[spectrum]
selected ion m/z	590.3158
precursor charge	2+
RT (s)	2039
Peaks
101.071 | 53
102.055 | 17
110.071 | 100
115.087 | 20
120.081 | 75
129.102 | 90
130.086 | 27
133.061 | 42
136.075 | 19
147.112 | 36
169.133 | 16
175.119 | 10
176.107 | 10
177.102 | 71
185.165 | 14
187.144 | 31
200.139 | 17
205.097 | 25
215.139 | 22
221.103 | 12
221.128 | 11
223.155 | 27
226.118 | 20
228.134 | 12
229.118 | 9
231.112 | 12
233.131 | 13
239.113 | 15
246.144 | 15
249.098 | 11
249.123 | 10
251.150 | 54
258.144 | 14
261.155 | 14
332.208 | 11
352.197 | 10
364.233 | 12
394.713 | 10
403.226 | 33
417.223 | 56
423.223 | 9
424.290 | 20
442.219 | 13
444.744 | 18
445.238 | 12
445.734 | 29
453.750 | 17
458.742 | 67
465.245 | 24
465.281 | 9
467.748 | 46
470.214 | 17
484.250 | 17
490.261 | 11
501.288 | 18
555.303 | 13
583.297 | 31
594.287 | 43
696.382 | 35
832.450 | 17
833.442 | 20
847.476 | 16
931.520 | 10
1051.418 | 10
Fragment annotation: imm(H) (110.071); imm(F) (120.081); a2 (177.102); b8-18^2 (458.742); b7^2 (417.223); internal HL (251.150); imm(Q) (101.071); b8^2 (467.748); y1 (133.061); b6 (696.382); internal TL-28 (187.144); b5 (583.297); internal HL-28 (223.155); b2 (205.097); internal TL (215.139); b7 (833.442); b4 (470.214); y4 (484.250); y7 (847.476); internal HT (239.113); y2 (246.144); a5 (555.303); a4 (442.219); y2-18 (228.134); internal HLL (364.233); internal HT-18 (221.103); internal LHT (352.197); y2-17 (229.118); internal LLHT (465.281)
Top hit: GFQHLLHTLN - confident
Mods: none
Elemental formula: C54H82N16O14
Theoretical neutral mass: 1178.6196 Da
Precursor mass error: -2.2 ppm
Intensity explained: 58%
Bond coverage: 8 of 9
Measured neutral mass: 1178.617 Da
Specificity: one end was not made by the enzyme
Order taken from the database: G1-F2

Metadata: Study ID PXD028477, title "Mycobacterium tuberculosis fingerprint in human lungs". Organisms in this study: Homo sapiens and Mycobacterium tuberculosis H37Rv. EBC lyophilised; 35 µg protein in 5% SDS, TCEP/chloroacetamide, S-Trap trypsin digestion; nanoLC C18 50 cm, 60 min gradient, Q Exactive HF-X DDA top12 HCD; Mascot search against human and M. tuberculosis H37Rv. Sample conditions: material: exhaled breath condensate; extract: total protein, trypsin digest. Cleaved with trypsin. The instrument was Q Exactive HF-X.